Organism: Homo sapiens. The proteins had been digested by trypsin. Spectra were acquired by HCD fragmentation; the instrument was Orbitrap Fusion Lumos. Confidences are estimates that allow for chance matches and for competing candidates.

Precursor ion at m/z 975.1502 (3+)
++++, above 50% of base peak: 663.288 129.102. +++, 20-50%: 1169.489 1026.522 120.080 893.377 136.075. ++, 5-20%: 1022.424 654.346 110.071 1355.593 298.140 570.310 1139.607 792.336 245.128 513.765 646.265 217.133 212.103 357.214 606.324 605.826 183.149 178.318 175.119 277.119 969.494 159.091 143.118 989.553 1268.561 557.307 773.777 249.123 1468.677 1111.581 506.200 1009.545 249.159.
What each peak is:
  175.119 y1
  663.288 y7
  792.336 y8
  893.377 y9
  1022.424 y10
  1169.489 y11
  1268.561 y12
  1355.593 y13
  1468.677 y14
  357.214 b3
  654.346 b6
  969.494 b9
  1026.522 b10
  513.765 b10++
  1139.607 b11
  570.310 b11++
  605.826 b12++
  646.265 y7-NH3
  212.103 internal PGG
  217.133 internal PF-CO
  245.128 internal PF
  249.123 internal FE-CO
  277.119 internal FE
  298.140 internal PAE
  557.307 internal PFAGLA
  120.080 F immonium
  606.324 b12++ isotope
Assignment: KLDPAEPFAGLASSALSVFETEPGGGGM(diox)R [moderate]
Precursor neutral mass: 2922.429 Da